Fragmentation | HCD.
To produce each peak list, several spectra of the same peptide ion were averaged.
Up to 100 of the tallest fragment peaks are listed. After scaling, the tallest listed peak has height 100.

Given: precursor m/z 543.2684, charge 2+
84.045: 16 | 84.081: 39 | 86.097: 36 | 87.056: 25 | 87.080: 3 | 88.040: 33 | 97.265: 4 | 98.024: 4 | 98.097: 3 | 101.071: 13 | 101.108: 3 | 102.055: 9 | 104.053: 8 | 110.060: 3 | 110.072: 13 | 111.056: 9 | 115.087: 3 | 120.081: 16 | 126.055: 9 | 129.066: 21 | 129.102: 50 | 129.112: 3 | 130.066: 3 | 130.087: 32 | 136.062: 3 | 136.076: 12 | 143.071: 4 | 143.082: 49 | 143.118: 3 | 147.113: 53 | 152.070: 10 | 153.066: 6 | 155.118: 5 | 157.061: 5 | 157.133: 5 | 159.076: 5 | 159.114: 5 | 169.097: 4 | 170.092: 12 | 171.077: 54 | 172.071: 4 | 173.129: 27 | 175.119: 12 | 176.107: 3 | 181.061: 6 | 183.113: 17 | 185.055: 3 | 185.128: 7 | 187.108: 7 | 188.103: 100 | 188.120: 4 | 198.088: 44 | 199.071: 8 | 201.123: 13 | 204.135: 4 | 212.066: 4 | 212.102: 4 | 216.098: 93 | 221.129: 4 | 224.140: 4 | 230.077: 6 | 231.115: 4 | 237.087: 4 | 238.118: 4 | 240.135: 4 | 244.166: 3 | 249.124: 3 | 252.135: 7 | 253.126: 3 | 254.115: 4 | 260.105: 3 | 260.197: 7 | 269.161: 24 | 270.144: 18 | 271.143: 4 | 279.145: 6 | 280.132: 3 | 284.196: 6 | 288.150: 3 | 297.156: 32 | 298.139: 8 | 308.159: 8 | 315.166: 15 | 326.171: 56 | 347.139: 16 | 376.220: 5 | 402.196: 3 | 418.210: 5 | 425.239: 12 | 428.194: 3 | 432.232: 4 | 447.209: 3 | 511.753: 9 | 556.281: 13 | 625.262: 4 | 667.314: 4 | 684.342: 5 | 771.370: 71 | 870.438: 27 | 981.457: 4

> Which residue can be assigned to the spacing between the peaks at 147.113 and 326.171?
Here the gap is 179.058, a match for tyrosine (Y) with oxidation with its residue mass of 179.058.

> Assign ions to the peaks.
147.113 (y1), 326.171 (y2), 425.239 (y3), 556.281 (y4), 684.342 (y5), 771.370 (y6), 870.438 (y7), 216.098 (b2), 315.166 (b3), 402.196 (b4), 129.102 (y1-H2O), 130.087 (y1-NH3), 308.159 (y2-H2O), 667.314 (y5-NH3), 198.088 (b2-H2O), 199.071 (b2-NH3), 297.156 (b3-H2O), 298.139 (b3-NH3), 87.056 (a1), 188.103 (a2), 159.114 (internal-VS-CO), 169.097 (internal-VS-H2O), 173.129 (internal-TV-CO), 183.113 (internal-TV-H2O), 187.108 (internal-VS), 201.123 (internal-TV), 231.115 (internal-MV), 260.105 (internal-QM), 270.144 (internal-TVS-H2O), 288.150 (internal-TVS), 347.139 (internal-SQM), 84.045 (imm Q-NH3), 84.081 (imm K-NH3), 101.071 (imm Q), 101.108 (imm K), 104.053 (imm M), 136.076 (imm Y), 271.143 (internal-TVS-H2O isotope)

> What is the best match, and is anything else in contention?
NTVSQMVY(ox)K 99%